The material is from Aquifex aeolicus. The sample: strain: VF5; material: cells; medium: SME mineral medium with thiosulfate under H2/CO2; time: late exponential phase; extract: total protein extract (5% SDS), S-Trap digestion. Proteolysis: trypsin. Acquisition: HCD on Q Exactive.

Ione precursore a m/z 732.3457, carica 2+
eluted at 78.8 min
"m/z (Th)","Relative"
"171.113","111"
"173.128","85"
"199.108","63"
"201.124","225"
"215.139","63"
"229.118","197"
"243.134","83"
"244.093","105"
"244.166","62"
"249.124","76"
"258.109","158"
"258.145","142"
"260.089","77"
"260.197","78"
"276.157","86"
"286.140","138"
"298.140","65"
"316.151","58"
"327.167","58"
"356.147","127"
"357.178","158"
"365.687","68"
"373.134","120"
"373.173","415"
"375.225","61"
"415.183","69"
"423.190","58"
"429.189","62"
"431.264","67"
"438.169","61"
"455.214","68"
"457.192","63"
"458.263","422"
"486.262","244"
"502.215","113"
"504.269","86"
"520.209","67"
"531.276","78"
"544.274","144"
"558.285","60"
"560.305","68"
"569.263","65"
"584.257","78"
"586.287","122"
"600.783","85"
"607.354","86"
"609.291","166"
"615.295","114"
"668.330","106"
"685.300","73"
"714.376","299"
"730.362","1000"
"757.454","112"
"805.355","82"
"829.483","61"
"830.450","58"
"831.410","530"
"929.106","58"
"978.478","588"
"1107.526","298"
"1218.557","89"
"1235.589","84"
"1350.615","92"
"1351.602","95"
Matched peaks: 276.157 -> y2, 375.225 -> y3, 504.269 -> y4, 730.362 -> y6, 365.687 -> y6 2+, 831.410 -> y7, 978.478 -> y8, 1107.526 -> y9, 1235.589 -> y10, 1350.615 -> y11, 229.118 -> b2, 357.178 -> b3, 258.145 -> y2-H2O, 486.262 -> y4-H2O, 615.295 -> y5-H2O, 1218.557 -> y10-NH3, 609.291 -> y10-H2O 2+, 201.124 -> a2, 171.113 -> int. TP-CO, 199.108 -> int. TP, 244.093 -> int. DQ, 249.124 -> int. FT, 258.109 -> int. QE, 356.147 -> int. PEE, 373.134 -> int. DQE, 455.214 -> int. PEEV, 457.192 -> int. TPEE, 520.209 -> int. DQEF, 584.257 -> int. PEEVE
Interpretation: IDQEFTPEEVEK (0.99)
Modified residues: none
Intensity explained: 59%
Bonds covered: 9 of 11
Neutral mass: 1462.677 Da
Order not shown by the fragments: P7-E8, E11-K12